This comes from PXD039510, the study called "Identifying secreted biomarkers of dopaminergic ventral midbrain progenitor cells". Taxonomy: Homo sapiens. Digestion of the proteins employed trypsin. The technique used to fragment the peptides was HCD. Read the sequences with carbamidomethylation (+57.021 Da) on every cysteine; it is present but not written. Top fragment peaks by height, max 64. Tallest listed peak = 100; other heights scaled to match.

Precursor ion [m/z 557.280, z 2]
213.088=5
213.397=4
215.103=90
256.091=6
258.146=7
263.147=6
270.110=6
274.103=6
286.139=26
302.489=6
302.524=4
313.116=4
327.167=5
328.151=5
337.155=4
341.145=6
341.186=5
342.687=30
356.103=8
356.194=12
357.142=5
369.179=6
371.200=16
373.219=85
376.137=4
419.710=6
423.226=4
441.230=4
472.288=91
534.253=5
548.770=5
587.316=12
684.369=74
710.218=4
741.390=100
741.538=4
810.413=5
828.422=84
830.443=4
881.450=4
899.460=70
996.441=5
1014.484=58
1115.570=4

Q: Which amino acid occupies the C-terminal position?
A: R (arginine).

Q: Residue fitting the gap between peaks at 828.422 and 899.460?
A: The gap is 71.038, which matches alanine (A), residue mass 71.037.

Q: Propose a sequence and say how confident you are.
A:
  VDASGPDVPTR: firm, 99%

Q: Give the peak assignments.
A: y3 373.219, y4 472.288, y5 587.316, y6 684.369, y6(2+) 342.687, y7 741.390, y7(2+) 371.200, y8 828.422, y9 899.460, y10 1014.484, b2 215.103, b3 286.139, y3-NH3 356.194, y8-H2O 810.413, y9-H2O 881.450, y9-H2O(2+) 441.230, a3 258.146, prec-NH3(2+) 548.770, int(PD) 213.088, int(DAS-H2O) 256.091, int(GPD) 270.110, int(DAS) 274.103, int(SGPD) 357.142, int(GPDV) 369.179

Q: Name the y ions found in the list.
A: y3, y4, y5, y6, y7, y8, y9 and y10.